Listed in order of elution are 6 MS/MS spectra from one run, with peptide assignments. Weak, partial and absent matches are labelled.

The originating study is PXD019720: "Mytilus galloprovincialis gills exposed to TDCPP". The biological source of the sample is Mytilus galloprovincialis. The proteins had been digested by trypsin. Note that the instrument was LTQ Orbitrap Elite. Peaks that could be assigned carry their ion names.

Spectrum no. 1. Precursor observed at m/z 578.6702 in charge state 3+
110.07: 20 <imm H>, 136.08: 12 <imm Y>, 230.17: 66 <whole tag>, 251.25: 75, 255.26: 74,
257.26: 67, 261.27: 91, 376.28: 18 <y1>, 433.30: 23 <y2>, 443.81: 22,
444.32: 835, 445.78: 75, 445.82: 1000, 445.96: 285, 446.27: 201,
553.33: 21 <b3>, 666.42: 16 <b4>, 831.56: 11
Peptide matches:
- (+229.16)-HSVLYTGGTGVGK(+229.16) | 0.85
- none of these | 0.15
Molecular formula: C72[13C]8H130N18[15N]2O22
Precursor mass error: +0.6 ppm
Intensity explained: 6%
Bonds covered: 4 of 12
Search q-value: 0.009
Protein match: Dynein heavy chain, axonemal (MGAL_10B071738, A0A8B6E1I1)
Location: 2097-2109

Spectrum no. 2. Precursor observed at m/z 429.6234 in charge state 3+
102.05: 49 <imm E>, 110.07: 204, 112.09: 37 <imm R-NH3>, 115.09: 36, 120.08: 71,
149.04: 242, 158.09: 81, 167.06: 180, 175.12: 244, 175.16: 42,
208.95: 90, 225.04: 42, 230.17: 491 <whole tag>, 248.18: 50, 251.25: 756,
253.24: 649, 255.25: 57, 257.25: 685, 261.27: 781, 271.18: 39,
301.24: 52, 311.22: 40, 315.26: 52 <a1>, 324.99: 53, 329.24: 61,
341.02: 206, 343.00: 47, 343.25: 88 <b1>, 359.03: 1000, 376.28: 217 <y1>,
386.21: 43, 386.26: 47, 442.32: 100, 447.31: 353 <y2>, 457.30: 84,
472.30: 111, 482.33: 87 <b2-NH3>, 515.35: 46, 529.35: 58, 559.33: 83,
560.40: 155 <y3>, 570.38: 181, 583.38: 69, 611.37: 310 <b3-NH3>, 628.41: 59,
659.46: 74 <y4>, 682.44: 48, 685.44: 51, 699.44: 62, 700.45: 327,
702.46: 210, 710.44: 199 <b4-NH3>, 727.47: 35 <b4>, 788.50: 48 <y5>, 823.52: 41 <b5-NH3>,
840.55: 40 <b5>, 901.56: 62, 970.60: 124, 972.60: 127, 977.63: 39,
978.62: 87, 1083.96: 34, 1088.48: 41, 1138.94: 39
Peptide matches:
- (+229.16)-LREVIAK(+229.16) | 0.95
Molecular formula: C53[13C]8H109N13[15N]2O14
Precursor mass error: -0.3 ppm
Intensity explained: 22%
Bonds covered: 6 of 6
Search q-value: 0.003

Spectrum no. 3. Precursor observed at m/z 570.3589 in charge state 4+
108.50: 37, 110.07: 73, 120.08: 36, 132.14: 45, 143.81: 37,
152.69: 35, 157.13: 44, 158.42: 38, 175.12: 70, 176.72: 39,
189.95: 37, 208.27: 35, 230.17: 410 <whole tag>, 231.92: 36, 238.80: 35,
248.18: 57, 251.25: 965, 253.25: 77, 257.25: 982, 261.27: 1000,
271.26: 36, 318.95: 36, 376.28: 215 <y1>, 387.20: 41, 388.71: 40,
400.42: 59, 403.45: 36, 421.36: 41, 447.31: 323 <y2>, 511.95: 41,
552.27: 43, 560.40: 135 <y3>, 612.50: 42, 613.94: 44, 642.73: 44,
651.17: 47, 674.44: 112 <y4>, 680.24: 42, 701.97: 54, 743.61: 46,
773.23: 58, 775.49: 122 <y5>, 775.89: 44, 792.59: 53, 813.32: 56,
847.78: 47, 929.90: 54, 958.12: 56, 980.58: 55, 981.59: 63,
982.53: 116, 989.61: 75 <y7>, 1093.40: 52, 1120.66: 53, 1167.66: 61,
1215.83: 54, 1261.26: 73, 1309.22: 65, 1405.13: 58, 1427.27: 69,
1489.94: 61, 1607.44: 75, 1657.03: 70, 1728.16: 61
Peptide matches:
- (+229.16)-TEK(+229.16)K(+229.16)DTLTNIAK(+229.16) | 0.90
Molecular formula: C90[13C]16H184N20[15N]4O29
Precursor mass error: -0.6 ppm
Intensity explained: 20%
Bonds covered: 6 of 11
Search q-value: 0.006
Protein match: Oligomycin sensitivity conferral protein (MGAL_10B052237, A0A8B6F8A8)
Location: 82-93

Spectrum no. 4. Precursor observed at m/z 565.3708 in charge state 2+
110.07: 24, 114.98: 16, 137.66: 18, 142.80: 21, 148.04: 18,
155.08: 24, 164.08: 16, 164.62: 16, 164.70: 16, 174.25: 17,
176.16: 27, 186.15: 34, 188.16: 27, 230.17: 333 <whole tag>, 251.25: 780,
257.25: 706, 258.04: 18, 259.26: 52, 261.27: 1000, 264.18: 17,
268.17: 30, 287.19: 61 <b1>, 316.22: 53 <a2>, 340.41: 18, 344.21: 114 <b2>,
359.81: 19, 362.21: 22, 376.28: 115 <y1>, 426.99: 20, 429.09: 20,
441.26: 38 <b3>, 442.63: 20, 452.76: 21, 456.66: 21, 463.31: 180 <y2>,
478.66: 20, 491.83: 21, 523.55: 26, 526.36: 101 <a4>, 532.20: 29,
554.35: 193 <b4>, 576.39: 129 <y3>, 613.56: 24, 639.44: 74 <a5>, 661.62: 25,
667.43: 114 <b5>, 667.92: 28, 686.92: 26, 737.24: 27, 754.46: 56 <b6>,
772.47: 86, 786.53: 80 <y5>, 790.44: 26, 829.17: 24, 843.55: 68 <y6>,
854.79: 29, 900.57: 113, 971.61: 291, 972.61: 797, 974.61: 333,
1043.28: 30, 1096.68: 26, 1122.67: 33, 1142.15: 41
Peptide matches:
- (+229.16)-GGPLLSK(+229.16) | 0.75
- none of these | 0.25

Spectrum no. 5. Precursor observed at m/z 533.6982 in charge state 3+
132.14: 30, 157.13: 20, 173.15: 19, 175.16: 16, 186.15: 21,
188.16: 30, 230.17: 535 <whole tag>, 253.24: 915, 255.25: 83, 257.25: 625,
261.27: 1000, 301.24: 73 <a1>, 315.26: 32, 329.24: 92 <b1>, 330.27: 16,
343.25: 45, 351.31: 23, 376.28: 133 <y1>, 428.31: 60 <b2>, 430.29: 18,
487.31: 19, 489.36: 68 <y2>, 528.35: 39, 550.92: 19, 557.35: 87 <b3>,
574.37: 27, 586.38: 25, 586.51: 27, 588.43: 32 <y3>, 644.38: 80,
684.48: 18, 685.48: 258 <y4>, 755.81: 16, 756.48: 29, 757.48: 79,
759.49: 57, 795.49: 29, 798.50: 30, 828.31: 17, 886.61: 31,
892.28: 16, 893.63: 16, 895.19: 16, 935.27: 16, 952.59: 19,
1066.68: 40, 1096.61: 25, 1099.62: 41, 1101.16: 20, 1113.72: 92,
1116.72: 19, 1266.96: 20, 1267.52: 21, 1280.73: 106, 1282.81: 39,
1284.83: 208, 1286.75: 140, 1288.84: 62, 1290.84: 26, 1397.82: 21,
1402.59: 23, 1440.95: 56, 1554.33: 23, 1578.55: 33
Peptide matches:
- (+229.16)-VVEK(+229.16)PVIK(+229.16) | 0.90
Molecular formula: C67[13C]12H138N13[15N]3O17
Precursor mass error: -0.7 ppm
Intensity explained: 23%
Bonds covered: 7 of 7
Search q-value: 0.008
Protein match: Uncharacterized protein (MGAL_10B019303, A0A8B6C9C6)
Location: 320-327

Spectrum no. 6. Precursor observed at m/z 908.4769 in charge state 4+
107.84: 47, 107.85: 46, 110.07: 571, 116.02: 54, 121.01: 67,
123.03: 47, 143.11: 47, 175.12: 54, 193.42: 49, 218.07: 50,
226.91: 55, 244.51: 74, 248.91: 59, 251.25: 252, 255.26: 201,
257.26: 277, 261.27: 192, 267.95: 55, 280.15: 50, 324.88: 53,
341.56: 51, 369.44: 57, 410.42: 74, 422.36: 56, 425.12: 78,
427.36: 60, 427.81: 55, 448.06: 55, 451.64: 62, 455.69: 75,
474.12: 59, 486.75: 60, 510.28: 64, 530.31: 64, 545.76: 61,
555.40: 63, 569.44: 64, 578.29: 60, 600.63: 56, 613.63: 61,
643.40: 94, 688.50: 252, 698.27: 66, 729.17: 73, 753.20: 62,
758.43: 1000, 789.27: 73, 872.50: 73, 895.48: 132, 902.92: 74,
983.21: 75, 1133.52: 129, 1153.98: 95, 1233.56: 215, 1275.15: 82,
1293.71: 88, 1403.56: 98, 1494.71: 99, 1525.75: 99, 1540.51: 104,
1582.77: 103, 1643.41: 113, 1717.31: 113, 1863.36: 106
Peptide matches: no confident match